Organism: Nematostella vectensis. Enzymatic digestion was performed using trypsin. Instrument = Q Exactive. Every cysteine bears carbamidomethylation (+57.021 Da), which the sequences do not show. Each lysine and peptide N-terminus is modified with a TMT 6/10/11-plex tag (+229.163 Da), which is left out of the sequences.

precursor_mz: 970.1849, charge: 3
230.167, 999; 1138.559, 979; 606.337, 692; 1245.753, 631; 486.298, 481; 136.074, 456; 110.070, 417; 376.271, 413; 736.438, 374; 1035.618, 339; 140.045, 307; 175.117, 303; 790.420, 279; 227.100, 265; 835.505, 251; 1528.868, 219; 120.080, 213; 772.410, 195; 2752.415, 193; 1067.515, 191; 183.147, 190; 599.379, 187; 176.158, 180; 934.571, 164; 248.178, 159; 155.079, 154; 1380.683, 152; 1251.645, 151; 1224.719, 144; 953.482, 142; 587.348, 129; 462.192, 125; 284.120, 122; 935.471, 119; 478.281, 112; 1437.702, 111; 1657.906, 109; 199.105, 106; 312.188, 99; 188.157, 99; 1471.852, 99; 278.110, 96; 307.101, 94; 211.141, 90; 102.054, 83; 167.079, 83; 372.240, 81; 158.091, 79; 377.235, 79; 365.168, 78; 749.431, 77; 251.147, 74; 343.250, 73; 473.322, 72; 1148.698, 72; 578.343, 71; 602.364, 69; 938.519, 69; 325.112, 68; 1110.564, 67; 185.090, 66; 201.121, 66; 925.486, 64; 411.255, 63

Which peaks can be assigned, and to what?
tag ion 230.167, b(8) 1138.559, b(3) 606.337, y(11) 1245.753, y(4) 486.298, imm Y 136.074, imm H 110.070, y(6) 736.438, y(9) 1035.618, y(1) 175.117, b(5) 790.420, int(PE) 227.100, y(7) 835.505, y(14) 1528.868, imm F 120.080, b(5)-H2O 772.410, b(7) 1067.515, int(PI-CO) 183.147, y(5) 599.379, y(8) 934.571, int(GP) 155.079, b(10) 1380.683, b(9) 1251.645, b(6) 953.482, int(PSYN) 462.192, int(EGP) 284.120, b(6)-H2O 935.471, b(2) 478.281, b(11) 1437.702, y(15) 1657.906, int(PE-CO) 199.105, int(PIT) 312.188, y(13) 1471.852, int(YN) 278.110, int(PI) 211.141, imm E 102.054, int(PS-H2O) 167.079, y(1)-NH3 158.091, b(1) 377.235, int(HL) 251.147, y(10) 1148.698, a(3) 578.343, a(8) 1110.564, int(PS) 185.090, int(TV) 201.121, a(6) 925.486, int(PITV) 411.255

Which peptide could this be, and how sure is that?
FTQPSYNAIEGPEPITVVHLPITR
Match confidence: 90%

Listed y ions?
y1, y4, y5, y6, y7, y8, y9, y10, y11, y13, y14 and y15.

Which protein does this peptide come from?
Uncharacterized protein (NEMVEDRAFT_v1g242264, A7S1V5), residues 1646 to 1669.

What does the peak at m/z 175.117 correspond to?
m/z 175.117 is assigned as y(1), that is, the last residue (R), charge 1+.

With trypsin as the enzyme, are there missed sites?
None present.